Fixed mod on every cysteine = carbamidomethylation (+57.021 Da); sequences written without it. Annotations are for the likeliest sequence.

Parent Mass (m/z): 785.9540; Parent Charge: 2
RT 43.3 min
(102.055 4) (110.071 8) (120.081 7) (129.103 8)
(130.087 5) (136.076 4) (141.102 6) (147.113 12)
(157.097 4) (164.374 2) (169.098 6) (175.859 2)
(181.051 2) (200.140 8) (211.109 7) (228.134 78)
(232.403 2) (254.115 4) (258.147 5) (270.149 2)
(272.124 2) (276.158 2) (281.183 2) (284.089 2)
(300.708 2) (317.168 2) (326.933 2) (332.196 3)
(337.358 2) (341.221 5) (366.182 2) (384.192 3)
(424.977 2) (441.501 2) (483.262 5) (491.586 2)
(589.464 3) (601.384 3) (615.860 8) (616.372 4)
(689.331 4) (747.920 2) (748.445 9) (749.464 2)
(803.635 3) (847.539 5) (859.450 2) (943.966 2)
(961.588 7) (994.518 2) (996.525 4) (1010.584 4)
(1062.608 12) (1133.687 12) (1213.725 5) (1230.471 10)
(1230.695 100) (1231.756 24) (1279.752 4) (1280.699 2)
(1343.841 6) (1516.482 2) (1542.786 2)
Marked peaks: [(147.11, "y1"), (601.38, "y5"), (748.45, "y6"), (1062.61, "y9"), (1230.70, "y11"), (615.86, "y11++"), (228.13, "b2"), (341.22, "b3"), (129.10, "y1-H2O"), (130.09, "y1-NH3"), (211.11, "b2-NH3"), (200.14, "a2"), (141.10, "internal-PA-CO"), (169.10, "internal-PA"), (384.19, "internal-PATN"), (120.08, "imm. F")]
Leading candidate: LNIPATNVFANRLK, 90%
Mods: none
Formula: C71H119N21O19
Precursor mass error: -3.6 ppm
Intensity explained: 59%
Bond coverage: 6 of 13
Protein match: Phosphoserine phosphatase (PSPH, P78330)
Protein positions: 123-136
Precursor neutral mass: 1569.893 Da
Order not fixed by the main ion series: L1-N2, P4-A5, T6-V8, A10-L13

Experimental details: The analysed material came from Homo sapiens. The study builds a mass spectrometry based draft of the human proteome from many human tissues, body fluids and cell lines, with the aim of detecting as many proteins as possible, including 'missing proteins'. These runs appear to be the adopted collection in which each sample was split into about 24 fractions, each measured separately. Cleaved with trypsin. Which fragmentation method? HCD.